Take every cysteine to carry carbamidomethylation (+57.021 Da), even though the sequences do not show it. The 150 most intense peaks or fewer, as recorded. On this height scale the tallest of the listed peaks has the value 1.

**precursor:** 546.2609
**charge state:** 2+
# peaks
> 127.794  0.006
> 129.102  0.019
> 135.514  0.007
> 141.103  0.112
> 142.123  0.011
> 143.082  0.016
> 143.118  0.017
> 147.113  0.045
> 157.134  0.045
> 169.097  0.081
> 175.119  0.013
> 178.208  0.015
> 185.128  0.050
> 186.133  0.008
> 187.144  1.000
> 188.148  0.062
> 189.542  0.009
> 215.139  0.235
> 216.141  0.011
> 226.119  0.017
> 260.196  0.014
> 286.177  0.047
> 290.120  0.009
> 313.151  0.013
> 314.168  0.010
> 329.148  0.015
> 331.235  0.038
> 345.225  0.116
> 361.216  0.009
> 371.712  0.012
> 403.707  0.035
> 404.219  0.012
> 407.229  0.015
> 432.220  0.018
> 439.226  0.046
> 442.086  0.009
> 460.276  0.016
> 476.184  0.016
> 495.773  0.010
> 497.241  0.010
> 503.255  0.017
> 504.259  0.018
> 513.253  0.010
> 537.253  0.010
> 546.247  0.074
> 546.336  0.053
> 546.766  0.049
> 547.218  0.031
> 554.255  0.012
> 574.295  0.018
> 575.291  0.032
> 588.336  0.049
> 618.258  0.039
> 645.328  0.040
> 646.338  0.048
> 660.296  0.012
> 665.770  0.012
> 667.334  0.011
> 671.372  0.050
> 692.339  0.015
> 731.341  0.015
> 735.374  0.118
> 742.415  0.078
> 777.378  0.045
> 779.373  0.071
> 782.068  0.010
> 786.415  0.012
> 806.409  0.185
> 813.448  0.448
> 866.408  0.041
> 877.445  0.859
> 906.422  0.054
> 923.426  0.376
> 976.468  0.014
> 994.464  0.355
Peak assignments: 175.119 [y(1) +R] | 345.225 [y(3) +GL] | 692.339 [y(6) +TMD] | 779.373 [y(7) +S] | 866.408 [y(8) +S] | 923.426 [y(9) +G] | 994.464 [y(10) +A] | 169.097 [b(2) +PA] | 226.119 [b(3) +G] | 313.151 [b(4) +S] | 141.103 [a(2)] | 537.253 [parent-H2O++]
Proposed sequence: PAGSSTMDGLR (prob. 99%)
Mods: none
Calculated mass: 1090.5077 Da
Error: -0.4 ppm
Intensity explained: 22%
Bond coverage: 7 of 10
Source protein: 26S proteasome regulatory subunit 10B (LOC113494826, A0A7E5VLC9)
Neutral mass: 1090.507 Da
Order not shown by the fragments: T6-D8, G9-L10

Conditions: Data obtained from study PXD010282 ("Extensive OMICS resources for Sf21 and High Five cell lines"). The study's record names Spodoptera frugiperda and Trichoplusia ni. Recorded for this sample: strain: High Five; material: cells; extract: tryptic peptides, high pH reversed-phase prefractionated; method: MaxQuant Andromeda peak list, HCD FTMS. The proteins were cleaved with trypsin. Charge deconvolution was applied to those fragments whose charge was readable.